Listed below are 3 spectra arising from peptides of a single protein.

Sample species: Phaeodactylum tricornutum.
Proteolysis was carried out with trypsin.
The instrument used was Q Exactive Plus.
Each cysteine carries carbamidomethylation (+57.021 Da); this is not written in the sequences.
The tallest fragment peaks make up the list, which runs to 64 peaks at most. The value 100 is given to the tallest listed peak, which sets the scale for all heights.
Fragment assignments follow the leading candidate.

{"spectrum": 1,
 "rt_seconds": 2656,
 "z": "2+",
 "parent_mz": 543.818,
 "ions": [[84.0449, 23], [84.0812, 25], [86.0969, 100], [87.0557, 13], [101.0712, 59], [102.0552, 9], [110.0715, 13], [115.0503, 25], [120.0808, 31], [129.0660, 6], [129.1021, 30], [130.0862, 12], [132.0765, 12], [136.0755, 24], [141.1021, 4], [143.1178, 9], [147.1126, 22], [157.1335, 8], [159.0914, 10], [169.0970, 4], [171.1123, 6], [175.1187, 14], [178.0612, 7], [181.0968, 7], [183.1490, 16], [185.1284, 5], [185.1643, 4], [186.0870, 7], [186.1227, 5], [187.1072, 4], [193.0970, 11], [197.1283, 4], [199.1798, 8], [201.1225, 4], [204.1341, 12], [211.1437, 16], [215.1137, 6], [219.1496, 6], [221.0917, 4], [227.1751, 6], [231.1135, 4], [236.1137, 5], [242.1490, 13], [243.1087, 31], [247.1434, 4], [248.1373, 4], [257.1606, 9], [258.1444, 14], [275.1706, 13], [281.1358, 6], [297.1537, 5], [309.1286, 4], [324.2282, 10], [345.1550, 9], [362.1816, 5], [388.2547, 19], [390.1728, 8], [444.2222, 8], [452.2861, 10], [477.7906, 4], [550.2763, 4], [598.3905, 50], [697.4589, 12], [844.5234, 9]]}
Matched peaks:
147.1126,y(1)
275.1706,y(2)
388.2547,y(3)
598.3905,y(5)
697.4589,y(6)
844.5234,y(7)
115.0503,b(2)
243.1087,b(3)
390.1728,b(4)
129.1021,y(1)-H2O
130.0862,y(1)-NH3
257.1606,y(2)-H2O
258.1444,y(2)-NH3
87.0557,a(2)
215.1137,a(3)
362.1816,a(4)
183.1490,internal PI-CO
186.0870,internal GQ
197.1283,internal VP
199.1798,internal IL-CO
211.1437,internal PI
219.1496,internal FV-CO
227.1751,internal IL
242.1490,internal LQ
247.1434,internal FV
324.2282,internal PIL
452.2861,internal PILQ
84.0449,imm. Q-NH3
84.0812,imm. K-NH3
86.0969,imm. L/I
101.0712,imm. Q
120.0808,imm. F
Possible peptides:
1. GGQFVPILQK, 0.99

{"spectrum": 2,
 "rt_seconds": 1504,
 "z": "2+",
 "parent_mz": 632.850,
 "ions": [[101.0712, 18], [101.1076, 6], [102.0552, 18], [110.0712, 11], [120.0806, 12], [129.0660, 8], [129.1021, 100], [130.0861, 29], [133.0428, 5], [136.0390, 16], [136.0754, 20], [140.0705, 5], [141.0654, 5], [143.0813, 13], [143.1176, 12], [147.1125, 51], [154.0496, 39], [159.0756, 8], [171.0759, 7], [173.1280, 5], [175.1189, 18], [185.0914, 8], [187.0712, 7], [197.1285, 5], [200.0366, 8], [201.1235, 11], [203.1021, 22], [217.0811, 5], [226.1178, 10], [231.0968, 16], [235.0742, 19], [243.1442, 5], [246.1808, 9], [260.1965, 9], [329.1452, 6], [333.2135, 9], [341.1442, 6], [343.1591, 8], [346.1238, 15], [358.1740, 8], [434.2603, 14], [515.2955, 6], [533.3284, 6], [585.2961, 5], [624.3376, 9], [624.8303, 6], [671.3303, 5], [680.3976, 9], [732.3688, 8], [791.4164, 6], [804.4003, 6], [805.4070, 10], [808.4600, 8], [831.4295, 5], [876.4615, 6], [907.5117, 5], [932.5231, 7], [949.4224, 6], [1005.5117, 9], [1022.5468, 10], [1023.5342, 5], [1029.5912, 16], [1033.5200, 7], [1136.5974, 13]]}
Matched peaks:
147.1125,y(1)
246.1808,y(2)
333.2135,y(3)
434.2603,y(4)
533.3284,y(5)
680.3976,y(6)
808.4600,y(7)
907.5117,y(8)
1022.5468,y(9)
1136.5974,y(10)
243.1442,b(2)
358.1740,b(3)
585.2961,b(5)
732.3688,b(6)
831.4295,b(7)
129.1021,y(1)-H2O
130.0861,y(1)-NH3
791.4164,y(7)-NH3
1005.5117,y(9)-NH3
226.1178,b(2)-NH3
341.1442,b(3)-NH3
101.1076,a(1)
624.3376,precursor-NH3++
329.1452,internal NDV
343.1591,internal DVQ
101.0712,imm. Q
120.0806,imm. F
Possible peptides:
1. KNDVQFVTSVK, 0.99

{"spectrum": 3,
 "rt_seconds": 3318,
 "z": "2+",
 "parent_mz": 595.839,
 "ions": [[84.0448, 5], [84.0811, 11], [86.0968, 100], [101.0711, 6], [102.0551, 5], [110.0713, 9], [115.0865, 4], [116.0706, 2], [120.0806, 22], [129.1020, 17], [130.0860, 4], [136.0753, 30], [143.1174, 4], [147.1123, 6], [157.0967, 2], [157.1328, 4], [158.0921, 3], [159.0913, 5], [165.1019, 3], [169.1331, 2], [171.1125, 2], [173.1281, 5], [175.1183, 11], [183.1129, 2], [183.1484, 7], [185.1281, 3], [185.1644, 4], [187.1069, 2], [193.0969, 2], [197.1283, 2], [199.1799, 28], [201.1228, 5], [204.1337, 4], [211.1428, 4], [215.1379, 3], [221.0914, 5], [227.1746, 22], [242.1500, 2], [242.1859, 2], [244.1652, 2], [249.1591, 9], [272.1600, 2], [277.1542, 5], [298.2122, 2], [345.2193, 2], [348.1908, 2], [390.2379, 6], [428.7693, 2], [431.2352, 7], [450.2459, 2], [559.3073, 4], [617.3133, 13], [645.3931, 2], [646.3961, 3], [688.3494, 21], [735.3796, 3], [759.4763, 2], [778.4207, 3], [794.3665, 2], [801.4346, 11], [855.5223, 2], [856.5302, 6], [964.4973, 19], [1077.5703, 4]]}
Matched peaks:
175.1183,y(1)
431.2352,y(4)
617.3133,y(5)
688.3494,y(6)
801.4346,y(7)
964.4973,y(8)
1077.5703,y(9)
227.1746,b(2)
390.2379,b(3)
158.0921,y(1)-NH3
199.1799,a(2)
157.1328,internal IA-CO
185.1281,internal IA
249.1591,internal LY-CO
277.1542,internal LY
348.1908,internal YIA
84.0448,imm. Q-NH3
86.0968,imm. L/I
101.0711,imm. Q
136.0753,imm. Y
159.0913,imm. W
Possible peptides:
1. ILYIAWGAQR, 0.99

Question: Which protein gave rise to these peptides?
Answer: Mechanosensitive ion channel MscS domain-containing protein (PTTT1_LOCUS48479, A0A8J9XC54).

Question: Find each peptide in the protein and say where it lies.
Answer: GGQFVPILQK (20-29), ILYIAWGAQR (133-142), KNDVQFVTSVK (376-386).

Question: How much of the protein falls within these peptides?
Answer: Coverage = 31/391 residues = 8%.